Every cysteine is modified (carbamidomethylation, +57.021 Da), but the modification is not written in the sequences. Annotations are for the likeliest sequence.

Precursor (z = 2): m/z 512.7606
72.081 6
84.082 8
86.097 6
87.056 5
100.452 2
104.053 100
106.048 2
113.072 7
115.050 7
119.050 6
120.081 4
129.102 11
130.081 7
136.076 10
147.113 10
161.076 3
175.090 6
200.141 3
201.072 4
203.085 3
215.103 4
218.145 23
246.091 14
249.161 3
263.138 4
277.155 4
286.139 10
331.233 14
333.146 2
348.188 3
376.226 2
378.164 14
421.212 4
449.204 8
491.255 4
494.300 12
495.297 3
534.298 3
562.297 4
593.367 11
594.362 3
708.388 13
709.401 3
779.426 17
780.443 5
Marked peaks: 147.113 y1 +K; 331.233 y3 +LA; 494.300 y4 +Y; 593.367 y5 +V; 708.388 y6 +D; 779.426 y7 +A; 115.050 b2 +GG; 246.091 b3 +M; 129.102 y1-18; 200.141 y2-18; 87.056 a2; 175.090 MA-28 internal; 203.085 MA internal; 215.103 DV internal; 249.161 YL-28 internal; 263.138 VY internal; 277.155 YL internal; 286.139 ADV internal; 376.226 VYL internal; 378.164 DVY internal; 449.204 ADVY internal; 72.081 imm. V; 84.082 imm. K-17; 86.097 imm. L/I; 104.053 imm. M; 136.076 imm. Y
Leading candidate: GGMADVYLAK [firm, 99%]
PTMs: none | Molecular formula: C45H73N11O14S | Calculated mass: 1023.5059 Da | Error: +0.7 ppm | Share of listed intensity explained: 76% | Backbone bonds with an ion: 7 of 9 | Organism: Streptococcus pneumoniae | Observed mass: 1023.507 Da

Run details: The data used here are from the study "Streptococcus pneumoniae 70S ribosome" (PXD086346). Species of origin: Streptococcus pneumoniae TIGR4. The peptides result from digestion with trypsin. Acquisition instrument: Q Exactive HF.